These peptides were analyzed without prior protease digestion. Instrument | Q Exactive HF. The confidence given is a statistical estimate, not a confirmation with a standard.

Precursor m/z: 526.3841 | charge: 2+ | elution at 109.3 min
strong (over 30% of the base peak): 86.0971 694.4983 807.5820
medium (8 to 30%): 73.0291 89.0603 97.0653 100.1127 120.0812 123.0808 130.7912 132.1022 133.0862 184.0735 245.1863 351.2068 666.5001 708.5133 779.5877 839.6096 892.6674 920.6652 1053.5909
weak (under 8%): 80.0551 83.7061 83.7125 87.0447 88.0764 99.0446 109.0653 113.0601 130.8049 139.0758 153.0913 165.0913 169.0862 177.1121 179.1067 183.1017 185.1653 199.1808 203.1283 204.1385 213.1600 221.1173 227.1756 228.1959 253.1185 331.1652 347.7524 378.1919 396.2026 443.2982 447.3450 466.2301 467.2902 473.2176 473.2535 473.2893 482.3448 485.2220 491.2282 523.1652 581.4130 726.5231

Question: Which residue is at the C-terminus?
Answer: Residue: leucine or isoleucine (L/I).

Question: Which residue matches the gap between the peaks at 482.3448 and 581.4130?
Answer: Gap: 99.0682 | Match: valine (V) | Residue mass: 99.0684

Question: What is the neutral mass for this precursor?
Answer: Applying (m/z − 1.00728) × 2 yields 1050.754 Da.

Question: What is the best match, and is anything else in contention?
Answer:
* VLLRVLILL [firm, 99%]

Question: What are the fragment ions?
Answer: 132.1022 = y(1), 245.1863 = y(2), 726.5231 = y(6), 839.6096 = y(7), 213.1600 = b(2), 482.3448 = b(4), 581.4130 = b(5), 694.4983 = b(6), 347.7524 = b(6)^2+, 807.5820 = b(7), 920.6652 = b(8), 227.1756 = y(2)-18, 185.1653 = a(2), 666.5001 = a(6), 779.5877 = a(7), 892.6674 = a(8), 86.0971 = immonium L/I

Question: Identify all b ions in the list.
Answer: b2, b4, b5, b6, b7 and b8.

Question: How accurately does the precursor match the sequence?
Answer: m/z (calc) = 526.3837; error = +0.7 ppm.

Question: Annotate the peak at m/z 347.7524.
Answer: The ion b(6)^2+ gives the peak at m/z 347.7524; it corresponds to the first 6 residues (VLLRVL), charge 2+.

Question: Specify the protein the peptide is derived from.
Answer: Disintegrin and metalloproteinase domain-containing protein 10 (ADAM10, O14672), residues 2 to 10.